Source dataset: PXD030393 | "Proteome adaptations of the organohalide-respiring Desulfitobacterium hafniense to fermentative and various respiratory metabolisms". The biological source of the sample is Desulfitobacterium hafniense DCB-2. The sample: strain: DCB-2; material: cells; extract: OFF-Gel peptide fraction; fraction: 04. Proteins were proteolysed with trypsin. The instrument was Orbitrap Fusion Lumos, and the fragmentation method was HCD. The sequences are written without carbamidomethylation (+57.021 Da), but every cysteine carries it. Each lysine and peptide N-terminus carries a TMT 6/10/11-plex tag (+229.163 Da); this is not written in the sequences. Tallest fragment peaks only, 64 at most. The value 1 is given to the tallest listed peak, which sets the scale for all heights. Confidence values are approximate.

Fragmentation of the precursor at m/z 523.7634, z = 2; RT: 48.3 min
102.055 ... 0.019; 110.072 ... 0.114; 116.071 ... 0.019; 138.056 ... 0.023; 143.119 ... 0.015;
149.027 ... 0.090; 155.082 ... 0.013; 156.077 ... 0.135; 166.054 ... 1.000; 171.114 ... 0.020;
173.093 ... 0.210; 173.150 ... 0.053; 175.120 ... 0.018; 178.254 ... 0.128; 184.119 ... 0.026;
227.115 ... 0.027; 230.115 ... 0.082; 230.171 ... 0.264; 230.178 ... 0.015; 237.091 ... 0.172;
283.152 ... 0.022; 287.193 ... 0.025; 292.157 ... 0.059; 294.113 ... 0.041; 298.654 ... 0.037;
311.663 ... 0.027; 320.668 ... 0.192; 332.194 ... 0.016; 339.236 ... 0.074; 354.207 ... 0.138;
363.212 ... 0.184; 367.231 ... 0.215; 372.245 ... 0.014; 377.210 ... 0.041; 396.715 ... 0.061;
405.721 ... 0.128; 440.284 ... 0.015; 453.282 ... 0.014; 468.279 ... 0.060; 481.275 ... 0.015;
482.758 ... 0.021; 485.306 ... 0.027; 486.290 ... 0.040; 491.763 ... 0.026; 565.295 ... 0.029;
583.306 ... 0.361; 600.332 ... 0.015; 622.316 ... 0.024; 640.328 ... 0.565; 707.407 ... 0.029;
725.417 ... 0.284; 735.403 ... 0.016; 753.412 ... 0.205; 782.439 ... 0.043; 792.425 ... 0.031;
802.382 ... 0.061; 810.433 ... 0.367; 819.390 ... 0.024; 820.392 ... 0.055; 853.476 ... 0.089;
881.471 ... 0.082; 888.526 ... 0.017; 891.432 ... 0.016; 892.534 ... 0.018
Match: HTDGLGAM[Oxidation]
Estimated probability: 99%
Monoisotopic mass: 1045.5065 Da
Mass error: +5.5 ppm
Backbone bonds with an ion: 7 of 7
Protein match: Arylsulfotransferase (Dhaf_0171, B8FZF6)
Observed mass: 1045.512 Da
Fragment assignments: y1-CH4SO 102.06, Imm-H 110.07, internal GL-CO 143.12, y1 166.05, internal GL 171.11, y2-CH4SO 173.09, y3-CH4SO 230.12, intact tag 230.17, y2 237.09, y3 294.11, b4-H2O(2+) 311.66, b4(2+) 320.67, a1 339.24, b1 367.23, b5(2+) 377.21, b6-H2O(2+) 396.72, b6(2+) 405.72, a2 440.28, b2 468.28, parent-CH4SO(2+) 491.76, b3-H2O 565.30, b3 583.31, b4-H2O 622.32, b4 640.33, a5 725.42, b5-H2O 735.40, b5 753.41, a6 782.44, b6-H2O 792.43, b6 810.43, a7 853.48, b7 881.47